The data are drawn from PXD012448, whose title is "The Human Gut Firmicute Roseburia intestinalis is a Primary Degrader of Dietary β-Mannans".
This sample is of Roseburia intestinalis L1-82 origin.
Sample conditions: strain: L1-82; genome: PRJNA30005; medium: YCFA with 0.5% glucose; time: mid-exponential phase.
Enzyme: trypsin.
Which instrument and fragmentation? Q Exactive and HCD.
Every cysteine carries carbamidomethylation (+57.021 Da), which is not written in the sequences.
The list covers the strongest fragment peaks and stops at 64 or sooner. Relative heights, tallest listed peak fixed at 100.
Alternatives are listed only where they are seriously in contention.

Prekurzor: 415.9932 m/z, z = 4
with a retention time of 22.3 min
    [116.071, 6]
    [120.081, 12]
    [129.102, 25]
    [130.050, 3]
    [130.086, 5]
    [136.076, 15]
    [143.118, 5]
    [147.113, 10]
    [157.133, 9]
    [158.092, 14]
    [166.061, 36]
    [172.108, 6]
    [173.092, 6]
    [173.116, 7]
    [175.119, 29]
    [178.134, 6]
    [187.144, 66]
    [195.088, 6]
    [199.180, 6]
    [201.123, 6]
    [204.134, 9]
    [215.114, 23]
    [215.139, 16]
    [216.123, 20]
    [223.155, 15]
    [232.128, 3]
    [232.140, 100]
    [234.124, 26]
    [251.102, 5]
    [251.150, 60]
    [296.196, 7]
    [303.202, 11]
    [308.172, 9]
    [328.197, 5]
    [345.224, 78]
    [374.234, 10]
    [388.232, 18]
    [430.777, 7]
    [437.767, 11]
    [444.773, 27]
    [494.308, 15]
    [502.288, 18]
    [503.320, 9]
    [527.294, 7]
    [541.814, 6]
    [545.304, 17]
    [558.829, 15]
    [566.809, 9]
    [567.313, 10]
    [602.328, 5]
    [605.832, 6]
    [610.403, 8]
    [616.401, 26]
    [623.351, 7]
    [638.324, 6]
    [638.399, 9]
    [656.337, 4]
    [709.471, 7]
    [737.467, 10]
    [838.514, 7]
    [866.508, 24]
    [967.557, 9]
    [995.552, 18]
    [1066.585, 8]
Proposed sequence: IHGLTRPIVEEAIGR
Probability correct: 99%
Formula: C73H125N23O21
Precursor error: +1.0 ppm
Bond coverage: 10 of 14
Source protein: Polyribonucleotide nucleotidyltransferase (pnp, C7GDJ9)
Location: 533-547
Labelled peaks:
158.092  y_1-NH3
173.116  y_3^2
175.119  y_1
187.144  int(LT-CO)
195.088  int(HG)
215.114  y_2-NH3
215.139  int(LT)
223.155  a_2
232.140  y_2
251.150  b_2
308.172  b_3
328.197  y_3-NH3
345.224  y_3
388.232  b_7^2
444.773  b_8^2
494.308  b_9^2
527.294  y_5-H2O
545.304  y_5
558.829  b_10^2
623.351  b_11^2
656.337  y_6-H2O